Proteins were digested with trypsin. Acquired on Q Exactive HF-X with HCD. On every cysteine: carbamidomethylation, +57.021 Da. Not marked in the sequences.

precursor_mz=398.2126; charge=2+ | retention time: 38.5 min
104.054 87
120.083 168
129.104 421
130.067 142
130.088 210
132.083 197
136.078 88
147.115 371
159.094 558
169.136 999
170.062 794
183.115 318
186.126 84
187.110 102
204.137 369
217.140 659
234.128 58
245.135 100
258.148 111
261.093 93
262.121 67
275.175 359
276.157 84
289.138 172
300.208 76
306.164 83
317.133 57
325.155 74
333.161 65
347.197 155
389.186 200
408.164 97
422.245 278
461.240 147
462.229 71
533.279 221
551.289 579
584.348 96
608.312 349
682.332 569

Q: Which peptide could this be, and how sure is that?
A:
1) LMEFAGK | 99%

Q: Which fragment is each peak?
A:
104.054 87 Imm-M
120.083 168 Imm-F
129.104 421 y1-H2O
130.067 142 none
130.088 210 y1-NH3
132.083 197 none
136.078 88 none
147.115 371 y1
159.094 558 none
169.136 999 none
170.062 794 none
183.115 318 none
186.126 84 y2-H2O
187.110 102 y2-NH3
204.137 369 y2
217.140 659 a2
234.128 58 none
245.135 100 b2
258.148 111 y3-NH3
261.093 93 internal ME
262.121 67 none
275.175 359 y3
276.157 84 none
289.138 172 none
300.208 76 none
306.164 83 none
317.133 57 none
325.155 74 none
333.161 65 none
347.197 155 none
389.186 200 none
408.164 97 internal MEF
422.245 278 y4
461.240 147 none
462.229 71 none
533.279 221 y5-H2O
551.289 579 y5
584.348 96 none
608.312 349 none
682.332 569 y6

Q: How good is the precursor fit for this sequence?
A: Since the calculated m/z is 398.2071, the error works out to +13.8 ppm.

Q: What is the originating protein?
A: SDR family oxidoreductase (MX635_06055, A0AAW8RCV4, Carnobacterium divergens), residues 241 to 247 (other genes whose proteins hold it: 1).